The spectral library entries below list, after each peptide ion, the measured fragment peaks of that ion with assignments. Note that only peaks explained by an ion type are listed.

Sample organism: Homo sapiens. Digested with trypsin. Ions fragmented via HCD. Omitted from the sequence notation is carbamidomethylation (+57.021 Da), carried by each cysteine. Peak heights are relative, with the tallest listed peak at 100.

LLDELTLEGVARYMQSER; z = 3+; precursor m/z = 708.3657
136.076	2.2 imm Y,
158.093	3.3 y1-17,
175.119	18.9 y1,
187.144	5.6 int. LT-28,
199.181	67.8 a2,
201.124	2.6 int. LD-28,
215.139	6.2 int. LT,
217.083	2.0 int. SE,
227.176	18.9 b2,
229.118	2.5 int. LD,
243.135	2.7 int. EL,
245.077	10.9 int. DE,
304.165	2.0 y2,
342.203	11.8 b3,
358.161	15.0 int. LDE,
459.209	2.3 int. DELT,
471.243	6.4 b4,
598.796	24.0 y10(2+),
663.321	13.8 y11(2+),
719.861	16.2 y12(2+),
770.385	50.0 y13(2+),
813.356	6.2 y6,
826.925	31.5 y14(2+),
882.434	2.2 y15-18(2+),
882.941	8.5 y15-17(2+),
891.450	29.7 y15(2+),
939.958	2.6 y16-18(2+),
940.453	10.0 y16-17(2+),
948.962	100.0 y16(2+),
952.424	2.0 y7-17,
1005.501	16.9 y17(2+),
1023.479	7.0 y8-17
Chance of being right: 0.99

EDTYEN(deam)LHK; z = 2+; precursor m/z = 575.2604
110.072	13.4 imm H,
129.103	26.5 y1-18,
130.087	23.7 y1-17,
136.077	100.0 imm Y,
147.114	31.7 y1,
217.083	25.7 a2,
227.068	32.2 b2-18,
245.078	44.6 b2,
251.152	6.7 int. LH,
266.163	22.9 y2-18,
284.173	54.6 y2,
293.118	8.6 int. YE,
328.117	26.0 b3-18,
346.127	6.1 b3,
366.180	12.2 int. N(deam)LH,
397.259	32.4 y3,
402.703	6.8 y6(2+),
453.226	29.3 y7(2+),
491.180	8.1 b4-18,
495.224	10.1 int. EN(deam)LH,
512.288	49.9 y4,
566.251	55.0 precursor-18(2+),
623.320	28.0 y5-18,
641.331	96.5 y5,
786.384	7.3 y6-18,
804.396	71.3 y6
Chance of being right: 0.99